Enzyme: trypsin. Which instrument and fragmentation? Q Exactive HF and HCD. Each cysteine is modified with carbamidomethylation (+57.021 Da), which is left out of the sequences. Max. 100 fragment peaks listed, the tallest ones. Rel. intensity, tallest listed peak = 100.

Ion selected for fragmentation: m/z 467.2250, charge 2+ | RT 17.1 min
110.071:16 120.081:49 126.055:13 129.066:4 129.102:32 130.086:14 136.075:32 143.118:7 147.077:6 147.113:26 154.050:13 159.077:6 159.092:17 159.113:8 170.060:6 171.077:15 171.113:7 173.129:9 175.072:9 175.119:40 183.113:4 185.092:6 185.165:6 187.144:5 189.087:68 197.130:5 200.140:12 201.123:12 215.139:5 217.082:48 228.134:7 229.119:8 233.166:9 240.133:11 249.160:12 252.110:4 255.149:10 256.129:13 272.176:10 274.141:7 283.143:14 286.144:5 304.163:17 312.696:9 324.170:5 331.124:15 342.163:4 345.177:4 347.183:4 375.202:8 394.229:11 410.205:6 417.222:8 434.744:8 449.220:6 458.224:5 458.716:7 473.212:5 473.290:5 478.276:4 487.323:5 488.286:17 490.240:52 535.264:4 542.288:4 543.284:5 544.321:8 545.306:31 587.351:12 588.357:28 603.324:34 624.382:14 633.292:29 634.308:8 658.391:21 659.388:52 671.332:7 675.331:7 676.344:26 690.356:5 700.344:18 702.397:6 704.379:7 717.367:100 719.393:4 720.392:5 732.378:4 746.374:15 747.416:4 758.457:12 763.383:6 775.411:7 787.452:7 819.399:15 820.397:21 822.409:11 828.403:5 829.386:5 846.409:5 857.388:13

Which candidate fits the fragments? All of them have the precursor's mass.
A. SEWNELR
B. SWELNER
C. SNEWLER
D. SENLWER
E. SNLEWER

Choice D, SENLWER. Matched ions (b and y): 4 for A, 3 for B, 6 for C, 8 for D and 5 for E.

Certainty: 0.99
Assigned peaks:
| m/z | ion |
|---|---|
| 175.119 | y1 |
| 304.163 | y2 |
| 490.240 | y3 |
| 603.324 | y4 |
| 717.367 | y5 |
| 846.409 | y6 |
| 217.082 | b2 |
| 331.124 | b3 |
| 473.212 | y3-NH3 |
| 700.344 | y5-NH3 |
| 828.403 | y6-H2O |
| 829.386 | y6-NH3 |
| 189.087 | a2 |
| 458.224 | precursor-H2O(2+) |
| 458.716 | precursor-NH3(2+) |
| 159.092 | immonium W |